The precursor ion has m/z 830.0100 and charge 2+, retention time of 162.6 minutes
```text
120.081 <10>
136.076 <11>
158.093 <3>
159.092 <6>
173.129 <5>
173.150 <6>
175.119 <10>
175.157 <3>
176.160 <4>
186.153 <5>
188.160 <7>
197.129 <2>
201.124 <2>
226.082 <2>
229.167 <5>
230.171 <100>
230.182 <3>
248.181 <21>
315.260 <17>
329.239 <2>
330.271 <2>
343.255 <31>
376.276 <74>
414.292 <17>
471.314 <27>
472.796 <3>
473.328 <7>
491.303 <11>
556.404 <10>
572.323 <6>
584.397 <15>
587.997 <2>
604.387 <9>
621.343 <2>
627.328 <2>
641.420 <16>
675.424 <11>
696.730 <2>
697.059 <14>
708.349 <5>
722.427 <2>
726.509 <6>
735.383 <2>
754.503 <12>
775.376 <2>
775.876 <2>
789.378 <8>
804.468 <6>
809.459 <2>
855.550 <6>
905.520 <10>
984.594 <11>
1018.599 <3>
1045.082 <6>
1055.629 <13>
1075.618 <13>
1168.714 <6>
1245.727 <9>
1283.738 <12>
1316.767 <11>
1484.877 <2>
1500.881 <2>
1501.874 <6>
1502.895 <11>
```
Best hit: (+229.16)-LAGLGLTEAIDK(+229.16)
Assignment confidence: 99%
Other possibilities: n/a
Formula: C69[13C]8H133N15[15N]2O22 | Calculated mass: 1658.0020 Da | Bond coverage: 11 of 11 | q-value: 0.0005 | Protein: Serpin H1 (SERPINH1, P50454) | Position in protein: 321-332 | Species: Homo sapiens | Specificity: one end was not made by the enzyme
Annotated peaks: [(230.171, "intact tag"), (315.260, "a1"), (343.255, "b1"), (376.276, "y1"), (414.292, "b2"), (471.314, "b3"), (491.303, "y2"), (556.404, "a4"), (584.397, "b4"), (604.387, "y3"), (641.420, "b5"), (675.424, "y4"), (726.509, "a6"), (754.503, "b6"), (804.468, "y5"), (855.550, "b7"), (905.520, "y6"), (984.594, "b8"), (1018.599, "y7"), (1055.629, "b9"), (1075.618, "y8"), (1168.714, "b10"), (1245.727, "y10"), (1283.738, "b11"), (1316.767, "y11")]

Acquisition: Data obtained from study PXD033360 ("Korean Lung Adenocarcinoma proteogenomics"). Origin (species): Homo sapiens. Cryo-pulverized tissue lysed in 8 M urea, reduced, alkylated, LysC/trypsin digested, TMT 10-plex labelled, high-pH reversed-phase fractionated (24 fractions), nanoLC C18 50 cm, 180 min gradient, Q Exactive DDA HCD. Recorded for this sample: material: lung tissue; clinical group: never-smoker lung adenocarcinoma without EGFR or ALK alteration; extract: tryptic peptides, high-pH reversed-phase fraction, global proteome; fraction: 13. Proteins were digested with trypsin. Fragmentation was carried out by HCD, with Q Exactive as the instrument.